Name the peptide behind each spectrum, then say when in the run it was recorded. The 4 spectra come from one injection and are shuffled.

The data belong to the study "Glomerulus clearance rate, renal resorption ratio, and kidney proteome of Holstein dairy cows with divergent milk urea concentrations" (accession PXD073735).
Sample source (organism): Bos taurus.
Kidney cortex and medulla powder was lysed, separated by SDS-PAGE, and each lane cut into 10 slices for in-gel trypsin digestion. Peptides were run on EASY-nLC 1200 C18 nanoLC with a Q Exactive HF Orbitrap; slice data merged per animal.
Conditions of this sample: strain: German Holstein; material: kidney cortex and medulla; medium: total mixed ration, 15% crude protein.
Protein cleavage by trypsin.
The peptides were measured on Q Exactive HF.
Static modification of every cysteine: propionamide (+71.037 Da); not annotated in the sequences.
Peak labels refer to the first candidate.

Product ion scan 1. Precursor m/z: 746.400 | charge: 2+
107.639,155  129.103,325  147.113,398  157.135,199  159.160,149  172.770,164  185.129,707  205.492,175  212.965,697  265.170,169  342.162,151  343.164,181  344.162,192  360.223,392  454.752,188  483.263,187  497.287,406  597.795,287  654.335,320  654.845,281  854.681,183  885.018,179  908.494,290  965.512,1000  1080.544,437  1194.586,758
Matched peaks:
y1-H2O	129.10
y1	147.11
a2	157.14
b2	185.13
INN[Deamidated] internal	343.16
y4	360.22
y9^2	454.75
y10^2	483.26
y5	497.29
y12^2	597.80
y13^2	654.34
y9	908.49
y10	965.51
y11	1080.54
y12	1194.59
Rank 1: LAINN[Deamidated]GPNSLHGGVK (confidence 99%)
Recorded at 33.8 min

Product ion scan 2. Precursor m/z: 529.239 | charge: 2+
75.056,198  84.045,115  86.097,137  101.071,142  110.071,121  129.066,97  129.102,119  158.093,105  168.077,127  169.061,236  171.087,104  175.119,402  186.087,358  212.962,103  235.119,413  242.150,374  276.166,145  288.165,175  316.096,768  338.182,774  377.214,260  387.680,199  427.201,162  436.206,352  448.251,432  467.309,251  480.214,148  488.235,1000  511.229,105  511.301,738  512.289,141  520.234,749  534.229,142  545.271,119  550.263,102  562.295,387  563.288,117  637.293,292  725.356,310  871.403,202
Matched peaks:
immonium Q-NH3	84.05
a1	101.07
a2	158.09
b2-H2O	168.08
b2-NH3	169.06
y1	175.12
b2	186.09
y2	276.17
b3-NH3	316.10
y3	377.21
y4	448.25
parent-H2O^2	520.23
y5-NH3	545.27
y5	562.30
y6	725.36
Rank 1: QGM[Oxidation]YNATTR (confidence 99%)
Recorded at 10.0 min

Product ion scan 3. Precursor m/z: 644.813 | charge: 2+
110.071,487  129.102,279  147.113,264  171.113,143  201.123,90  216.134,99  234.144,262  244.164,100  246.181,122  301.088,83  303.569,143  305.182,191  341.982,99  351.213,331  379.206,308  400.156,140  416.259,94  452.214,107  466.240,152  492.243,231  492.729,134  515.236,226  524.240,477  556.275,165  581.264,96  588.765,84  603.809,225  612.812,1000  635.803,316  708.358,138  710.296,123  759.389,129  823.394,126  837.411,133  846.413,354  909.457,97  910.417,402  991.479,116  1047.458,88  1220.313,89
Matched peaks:
immonium H	110.07
y1-H2O	129.10
y1	147.11
b2	171.11
SL internal	201.12
y2-H2O	216.13
y2	234.14
y3	305.18
a4	351.21
b4	379.21
y4	452.21
b5	466.24
y9-CH4SO^2	492.24
b9^2	492.73
y9-H2O^2	515.24
y9^2	524.24
y5	581.26
parent-CH4SO^2	612.81
parent-H2O^2	635.80
b7	708.36
y6	710.30
y7-CH4SO	759.39
y7	823.39
b8	837.41
y8	910.42
b10-CH4SO	991.48
y9	1047.46
Rank 1: LGAHSLEEM[Oxidation]ASK (confidence 99%)
Recorded at 27.0 min

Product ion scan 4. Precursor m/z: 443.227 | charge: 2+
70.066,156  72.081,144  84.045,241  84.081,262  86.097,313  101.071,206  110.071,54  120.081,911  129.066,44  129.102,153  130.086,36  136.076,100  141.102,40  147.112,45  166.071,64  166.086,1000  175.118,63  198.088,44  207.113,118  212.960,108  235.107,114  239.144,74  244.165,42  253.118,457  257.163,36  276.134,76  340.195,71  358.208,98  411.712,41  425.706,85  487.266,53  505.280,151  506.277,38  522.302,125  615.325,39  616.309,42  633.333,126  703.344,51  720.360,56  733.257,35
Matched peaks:
immonium Q-NH3	84.05
immonium K-NH3	84.08
immonium Q	101.07
immonium F	120.08
GA internal	129.07
y1	166.09
y2-H2O	235.11
y2	253.12
b3	257.16
FQ internal	276.13
b4-H2O	340.20
b4	358.21
b5-H2O	487.27
b5	505.28
b6-H2O	615.33
b6-NH3	616.31
b6	633.33
b7-NH3	703.34
b7	720.36
Rank 1: KGATFQSF (confidence 99%)
Recorded at 30.9 min